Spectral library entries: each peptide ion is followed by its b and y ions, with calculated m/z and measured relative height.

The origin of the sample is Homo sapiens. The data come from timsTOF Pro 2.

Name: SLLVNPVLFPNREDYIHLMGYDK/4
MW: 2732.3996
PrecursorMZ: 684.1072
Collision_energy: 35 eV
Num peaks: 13
314.207 66 b3
482.225 45 y4
570.281 100 y9²⁺
613.265 59 y5
726.349 27 y6
863.408 32 y7
875.914 82 y14²⁺
949.449 90 y15²⁺
976.492 63 y8
1005.991 65 y16²⁺
1104.051 98 y18²⁺
1139.555 22 y9
1161.073 73 y19²⁺

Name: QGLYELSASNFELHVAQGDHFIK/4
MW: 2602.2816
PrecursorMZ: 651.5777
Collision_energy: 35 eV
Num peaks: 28
272.666 89 y4²⁺
299.171 52 b3
407.265 14 y3
462.235 66 b4
544.324 53 y4
576.301 45 y10²⁺
591.277 88 b5
632.844 50 y11²⁺
697.365 14 y12²⁺
704.361 30 b6
716.373 66 y6
770.899 93 y13²⁺
791.393 35 b7
827.920 56 y14²⁺
844.431 29 y7
862.430 37 b8
871.436 100 y15²⁺
880.436 43 b16²⁺
906.955 55 y16²⁺
915.468 97 y8
950.471 23 y17²⁺
1014.537 29 y9
1063.505 12 b10
1071.534 54 y19²⁺
1151.596 19 y10
1264.680 37 y11
1339.616 43 b12
1540.791 38 y13

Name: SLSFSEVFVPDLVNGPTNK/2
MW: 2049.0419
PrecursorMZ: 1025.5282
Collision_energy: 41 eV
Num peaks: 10
516.278 20 y5
522.256 40 b5
630.321 18 y6
651.298 34 b6
750.367 51 b7
842.473 25 y8
996.504 29 b9
1054.553 100 y10
1153.621 12 y11
1300.690 26 y12

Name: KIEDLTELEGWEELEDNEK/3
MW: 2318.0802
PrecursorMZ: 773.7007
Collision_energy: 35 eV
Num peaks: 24
276.155 75 y2
390.198 83 y3
471.761 64 b8²⁺
486.256 33 b4
505.225 68 y4
536.282 95 b9²⁺
596.262 100 y9²⁺
599.340 55 b5
634.268 54 y5
657.832 64 b11²⁺
689.294 25 y11²⁺
700.388 38 b6
747.352 81 y6
829.430 86 b7
876.395 48 y7
942.514 9 b8
1005.437 68 y8
1022.473 50 b17²⁺
1071.557 65 b9
1086.995 69 b18²⁺
1128.578 67 b10
1248.538 46 y10
1314.658 28 b11
1377.580 48 y11

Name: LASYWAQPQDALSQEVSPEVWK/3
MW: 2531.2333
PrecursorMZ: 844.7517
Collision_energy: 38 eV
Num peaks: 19
329.682 56 y5²⁺
333.192 64 y2
432.261 16 y3
435.224 50 b4
594.798 40 y10²⁺
621.303 62 b5
658.356 54 y5
692.340 46 b6
745.388 56 y6
820.399 41 b7
844.456 50 y7
856.928 100 y15²⁺
973.499 73 y8
1045.510 48 b9
1101.557 54 y9
1131.047 43 y19²⁺
1160.537 19 b10
1188.589 31 y10
1231.574 48 b11

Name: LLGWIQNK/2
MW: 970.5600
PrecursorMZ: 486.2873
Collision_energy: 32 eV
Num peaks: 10
227.175 16 b2
261.156 46 y2
284.197 43 b3
389.214 63 y3
470.276 46 b4
502.298 90 y4
688.378 28 y5
745.399 100 y6
825.462 20 b7
858.483 21 y7

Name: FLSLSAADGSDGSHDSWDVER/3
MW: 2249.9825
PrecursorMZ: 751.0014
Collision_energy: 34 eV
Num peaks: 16
261.160 100 b2
348.192 38 b3
548.308 76 b5
695.287 62 y12²⁺
723.798 47 y13²⁺
781.311 88 y14²⁺
791.368 63 y6
805.409 58 b8
816.830 90 y15²⁺
852.348 29 y16²⁺
895.864 77 y17²⁺
906.395 8 y7
952.406 61 y18²⁺
995.922 38 y19²⁺
1052.464 31 y20²⁺
1302.535 41 y11

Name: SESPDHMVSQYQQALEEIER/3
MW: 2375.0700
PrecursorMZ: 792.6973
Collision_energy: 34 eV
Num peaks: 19
304.114 49 b3
304.162 72 y2
494.259 100 y8²⁺
546.288 48 y4
549.730 50 b10²⁺
631.261 76 b11²⁺
675.331 61 y5
703.849 89 y11²⁺
759.320 43 b13²⁺
784.293 44 b7
788.415 76 y6
794.838 79 b14²⁺
859.452 80 y7
883.361 67 b8
970.393 73 b9
987.511 44 y8
1080.505 62 y18²⁺
1098.452 50 b10
1389.574 10 b12

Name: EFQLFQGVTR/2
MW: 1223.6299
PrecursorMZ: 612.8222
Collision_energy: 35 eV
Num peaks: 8
276.167 6 y2
405.177 32 b3
432.257 42 y4
560.315 82 y5
707.383 81 y6
820.468 100 y7
948.526 34 y8
949.478 24 b8

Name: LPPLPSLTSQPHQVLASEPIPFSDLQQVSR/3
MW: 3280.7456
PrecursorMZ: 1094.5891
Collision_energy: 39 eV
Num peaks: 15
421.281 50 b4
617.337 62 y5
718.450 48 b7
804.959 59 b15²⁺
840.478 51 b16²⁺
932.480 55 y8
948.515 42 b18²⁺
1053.583 81 b20²⁺
1176.601 25 y10
1289.685 100 y11
1333.215 42 b25²⁺
1386.738 52 y12
1431.243 80 y26²⁺
1536.312 39 y28²⁺
1584.838 41 y29²⁺